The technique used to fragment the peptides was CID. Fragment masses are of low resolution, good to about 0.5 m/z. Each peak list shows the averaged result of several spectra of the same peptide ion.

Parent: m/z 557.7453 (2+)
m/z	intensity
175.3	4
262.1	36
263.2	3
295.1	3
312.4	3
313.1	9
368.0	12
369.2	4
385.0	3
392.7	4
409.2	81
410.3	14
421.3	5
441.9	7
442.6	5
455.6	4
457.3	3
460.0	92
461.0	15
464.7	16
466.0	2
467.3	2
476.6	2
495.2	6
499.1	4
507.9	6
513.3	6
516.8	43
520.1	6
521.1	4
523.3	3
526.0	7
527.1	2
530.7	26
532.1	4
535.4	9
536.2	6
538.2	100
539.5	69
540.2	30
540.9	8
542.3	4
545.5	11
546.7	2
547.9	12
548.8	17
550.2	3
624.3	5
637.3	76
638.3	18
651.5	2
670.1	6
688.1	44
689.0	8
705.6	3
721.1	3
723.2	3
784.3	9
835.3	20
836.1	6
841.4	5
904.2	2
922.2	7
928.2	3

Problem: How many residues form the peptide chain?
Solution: 10 residues long.

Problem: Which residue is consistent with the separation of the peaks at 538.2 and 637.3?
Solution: The residue matching the gap of 99.1 is valine (V), residue mass 99.1.

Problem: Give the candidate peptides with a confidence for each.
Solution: EGSGM(ox)VEFSR
Match confidence: 0.99

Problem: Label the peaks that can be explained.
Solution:
538.2: y_4
409.2: y_3
637.3: y_5
262.1: y_2
835.3: b_8-H2O
638.3: y_5 M+1
548.8: precursor-H2O++
464.7: y_8++
410.3: y_3 M+1
784.3: y_6
313.1: b_4-H2O
841.4: y_7
392.7: y_6++

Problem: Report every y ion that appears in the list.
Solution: y2, y3, y4, y5, y6, y7 and y8.

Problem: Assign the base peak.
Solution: m/z 538.2 corresponds to y_4, i.e. the last 4 residues (EFSR), charge 1+.

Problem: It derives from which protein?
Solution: 1-deoxy-D-xylulose-5-phosphate synthase (dxs, P77488), residues 348 to 357.